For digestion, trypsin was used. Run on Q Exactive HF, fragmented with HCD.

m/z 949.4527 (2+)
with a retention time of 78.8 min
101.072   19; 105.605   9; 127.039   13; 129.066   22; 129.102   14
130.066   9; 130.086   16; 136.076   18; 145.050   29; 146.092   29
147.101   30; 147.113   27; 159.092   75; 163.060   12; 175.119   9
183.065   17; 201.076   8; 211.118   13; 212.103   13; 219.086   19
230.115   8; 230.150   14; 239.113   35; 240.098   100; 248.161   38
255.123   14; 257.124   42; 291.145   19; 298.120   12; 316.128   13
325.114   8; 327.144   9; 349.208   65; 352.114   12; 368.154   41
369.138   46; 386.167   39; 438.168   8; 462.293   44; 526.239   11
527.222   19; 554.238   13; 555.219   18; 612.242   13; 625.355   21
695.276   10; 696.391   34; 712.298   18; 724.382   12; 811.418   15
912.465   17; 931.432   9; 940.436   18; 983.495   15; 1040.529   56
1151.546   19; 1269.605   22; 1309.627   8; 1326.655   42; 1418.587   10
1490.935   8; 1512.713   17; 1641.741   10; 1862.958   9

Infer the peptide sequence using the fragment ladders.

A neutral mass of 1896.891 Da follows from the precursor at m/z 949.4527 with charge 2+.

y series (read from the C-terminus; start 19.018, water plus a proton):
y1 147.113: +128.095 = K
y2 248.161: +101.048 = T
y3 349.208: +101.047 = T
y4 462.293: +113.085 = L/I
y5 625.355: +163.062 = Y
y6 696.391: +71.036 = A
y7 811.418: +115.027 = D
y8 912.465: +101.047 = T
y9 983.495: +71.030 = A
y10 1040.529: +57.034 = G
y ion 1326.655: +286.126 = a stretch that the mass alone does not identify
Subtract the last y ion from the whole peptide (MH+): 571.24 = a stretch that the mass alone does not identify

Series: b; read from: N-terminus; start: a proton (1.007):
b2 257.124: +256.117 = tentatively Q + Q
b3 386.167: +129.043 = E

The complement of y 1326.655 lies 186.08 from b 386.167: W

Reading, N- to C-terminus: (256.117 Da)EW(286.126 Da)GATDAYLTTK (unresolved stretches are given as masses). Any L could be I.

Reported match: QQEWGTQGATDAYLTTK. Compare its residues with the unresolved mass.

Gap 256.117 -> QQ (256.117)
Gap 286.126 -> GTQ (286.128)
Calculated mass 1896.885 Da; observed 1896.891 Da.

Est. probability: 99%
Annotation:
- 147.113: y1 +K
- 248.161: y2 +T
- 349.208: y3 +T
- 462.293: y4 +L
- 625.355: y5 +Y
- 696.391: y6 +A
- 811.418: y7 +D
- 912.465: y8 +T
- 983.495: y9 +A
- 1040.529: y10 +G
- 1326.655: y13 +GTQ
- 257.124: b2 +QQ
- 386.167: b3 +E
- 129.102: y1-H2O
- 130.086: y1-NH3
- 230.150: y2-H2O
- 1151.546: y11-NH3
- 1309.627: y13-NH3
- 239.113: b2-H2O
- 240.098: b2-NH3
- 368.154: b3-H2O
- 369.138: b3-NH3
- 554.238: b4-H2O
- 555.219: b4-NH3
- 612.242: b5-NH3
- 712.298: b6-H2O
- 1418.587: b13-H2O
- 101.072: a1
- 940.436: precursor-H2O 2+
- 129.066: int(GA)
- 212.103: int(TQ-H2O)
- 230.115: int(TQ)
- 298.120: int(EW-H2O)
- 316.128: int(EW)
- 136.076: imm(Y)
- 159.092: imm(W)